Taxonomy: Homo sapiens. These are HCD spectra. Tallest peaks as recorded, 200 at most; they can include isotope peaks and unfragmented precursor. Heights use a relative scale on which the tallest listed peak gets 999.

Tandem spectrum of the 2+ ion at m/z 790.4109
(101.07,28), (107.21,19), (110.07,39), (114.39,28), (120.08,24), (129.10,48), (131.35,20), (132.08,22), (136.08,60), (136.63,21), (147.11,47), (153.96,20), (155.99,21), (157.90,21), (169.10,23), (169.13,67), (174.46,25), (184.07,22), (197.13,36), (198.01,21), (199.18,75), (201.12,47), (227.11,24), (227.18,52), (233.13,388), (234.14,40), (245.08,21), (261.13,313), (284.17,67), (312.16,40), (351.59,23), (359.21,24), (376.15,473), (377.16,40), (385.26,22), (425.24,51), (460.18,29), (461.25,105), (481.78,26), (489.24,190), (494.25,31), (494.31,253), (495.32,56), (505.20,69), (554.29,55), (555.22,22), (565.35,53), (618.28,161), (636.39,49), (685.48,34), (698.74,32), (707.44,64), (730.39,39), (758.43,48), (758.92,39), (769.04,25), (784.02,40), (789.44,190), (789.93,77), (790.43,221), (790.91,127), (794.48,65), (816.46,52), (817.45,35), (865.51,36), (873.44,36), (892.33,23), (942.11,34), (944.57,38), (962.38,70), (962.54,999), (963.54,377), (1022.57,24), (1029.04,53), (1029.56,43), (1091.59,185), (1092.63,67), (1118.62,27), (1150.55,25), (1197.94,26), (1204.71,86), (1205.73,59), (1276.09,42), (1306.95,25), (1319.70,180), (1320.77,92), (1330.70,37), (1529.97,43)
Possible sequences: {"M(ox)LDLEPASAAAPLHK": "99%"}
Formula: C69H114N18O22S
Precursor mass error: -0.2 ppm
Protein's organism: Homo sapiens
Observed mass: 1578.807 Da
Peak annotations: y1 +K (147.11), y2 +H (284.17), y4 +PL (494.31), y10 (962.54), y10^2 (481.78), y11 +E (1091.59), y13 +DL (1319.70), b2 +M(ox)L (261.13), b3 +D (376.15), b4 +L (489.24), b5 +E (618.28), y1-H2O (129.10), b2-CH4SO (197.13), b3-CH4SO (312.16), b4-CH4SO (425.24), a2 (233.13), a4 (461.25), internal PA (169.10), H immonium (110.07), a2 13C (234.14), b3 13C (377.16), y10 13C (963.54)